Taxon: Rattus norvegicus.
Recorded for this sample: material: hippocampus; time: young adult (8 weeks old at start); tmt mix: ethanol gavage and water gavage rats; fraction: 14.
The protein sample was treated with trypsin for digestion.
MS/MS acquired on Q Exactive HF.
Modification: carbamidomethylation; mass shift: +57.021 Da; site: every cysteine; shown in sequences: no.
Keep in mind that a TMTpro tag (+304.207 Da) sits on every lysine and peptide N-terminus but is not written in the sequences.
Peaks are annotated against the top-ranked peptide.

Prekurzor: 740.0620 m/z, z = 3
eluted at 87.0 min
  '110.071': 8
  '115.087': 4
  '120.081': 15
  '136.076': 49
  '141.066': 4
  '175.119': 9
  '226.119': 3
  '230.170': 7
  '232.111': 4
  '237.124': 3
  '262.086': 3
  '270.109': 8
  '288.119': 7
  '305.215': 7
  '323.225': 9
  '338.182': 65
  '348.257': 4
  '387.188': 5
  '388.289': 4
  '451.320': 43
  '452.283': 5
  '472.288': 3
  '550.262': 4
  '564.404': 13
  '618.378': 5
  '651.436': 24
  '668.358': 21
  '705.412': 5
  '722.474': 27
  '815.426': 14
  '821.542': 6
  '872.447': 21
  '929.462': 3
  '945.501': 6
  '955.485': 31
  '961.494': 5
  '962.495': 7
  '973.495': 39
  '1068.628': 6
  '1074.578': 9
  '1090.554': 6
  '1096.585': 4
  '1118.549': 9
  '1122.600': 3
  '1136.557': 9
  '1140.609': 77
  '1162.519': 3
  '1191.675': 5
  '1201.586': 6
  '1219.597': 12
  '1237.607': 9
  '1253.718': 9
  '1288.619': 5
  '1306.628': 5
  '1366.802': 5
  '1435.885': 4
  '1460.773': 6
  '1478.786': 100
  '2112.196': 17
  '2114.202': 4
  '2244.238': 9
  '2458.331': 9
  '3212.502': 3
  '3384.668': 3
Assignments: 136.076 immonium Y; 451.320 y1; 973.495 b6; 955.485 b6-H2O; 722.474 y4; 651.436 y3; 872.447 b5; 668.358 b3; 120.081 immonium F; 815.426 b4; 564.404 y2; 1219.597 b8-H2O; 1237.607 b8; 1118.549 b7-H2O; 1136.557 b7; 305.215 intact tag; 821.542 y5; 945.501 a6; 452.283 b1; 262.086 int. TC
Peptide call: FTDFGTYTCVASLK, 99%
Modified residues: only the fixed ones
Theoretical neutral mass: 2217.1637 Da
Mass error: +0.2 ppm
Bond coverage: 12 of 13
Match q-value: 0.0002
Neutral mass: 2217.164 Da